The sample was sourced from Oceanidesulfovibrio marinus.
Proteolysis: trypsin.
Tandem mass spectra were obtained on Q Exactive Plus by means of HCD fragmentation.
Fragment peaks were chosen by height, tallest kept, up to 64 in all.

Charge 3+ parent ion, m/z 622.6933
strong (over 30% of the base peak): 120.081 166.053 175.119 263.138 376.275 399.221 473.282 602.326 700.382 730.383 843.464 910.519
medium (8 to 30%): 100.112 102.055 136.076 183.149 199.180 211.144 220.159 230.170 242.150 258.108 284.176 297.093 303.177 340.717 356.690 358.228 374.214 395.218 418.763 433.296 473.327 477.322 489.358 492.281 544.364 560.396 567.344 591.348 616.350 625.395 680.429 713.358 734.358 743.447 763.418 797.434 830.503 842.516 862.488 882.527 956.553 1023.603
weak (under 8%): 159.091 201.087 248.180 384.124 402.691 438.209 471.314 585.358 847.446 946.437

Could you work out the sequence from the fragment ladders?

Precursor m/z 622.6933 at 3+ works out to 1865.058 Da neutral mass.

y series, C-terminal residue first, counted from water plus a proton (19.018):
y1 175.119: +156.101 = R
y2 303.177: +128.058 = Q
y3 374.214: +71.037 = A
y4 473.282: +99.068 = V
y5 602.326: +129.044 = E
y6 730.383: +128.057 = Q
y7 843.464: +113.081 = L/I
y8 956.553: +113.089 = L/I
Beyond the last y ion, up to the whole peptide (MH+): 909.51 = an unassigned stretch

b series, N-terminal end first, starting from the mass of a proton (1.007):
b1 358.228: +357.221 = Q with the terminal +229.16
b2 471.314: +113.086 = L/I
b ion 585.358: +114.044 = perhaps N, or G + G
b ion 700.382: +115.024 = D
b ion 797.434: +97.052 = P
b ion 910.519: +113.085 = L/I
b ion 1023.603: +113.084 = L/I

What the steps support is [+229.1629]-QL{114.044}DPLLLQEVAQR; they leave the rest open. L is written for L/I.

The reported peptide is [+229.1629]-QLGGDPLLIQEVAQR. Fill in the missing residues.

- GG: calculated 114.043, observed 114.044
Whole peptide: calculated 1865.057 Da, measured 1865.058.

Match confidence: very strong, 99%
Annotated peaks: y(1) at 175.119; y(2) at 303.177; y(3) at 374.214; y(4) at 473.282; y(5) at 602.326; y(6) at 730.383; y(7) at 843.464; y(8) at 956.553; b(1) at 358.228; b(2) at 471.314; b(4) at 585.358; b(5) at 700.382; b(6) at 797.434; b(7) at 910.519; b(8) at 1023.603; y(6)-NH3 at 713.358; y(6)-H2O++ at 356.690; b(4)-H2O at 567.344; a(7) at 882.527; internal PL-CO at 183.149; internal PL at 211.144; internal IQ at 242.150; internal QE at 258.108; imm(E) at 102.055; tag ion at 230.170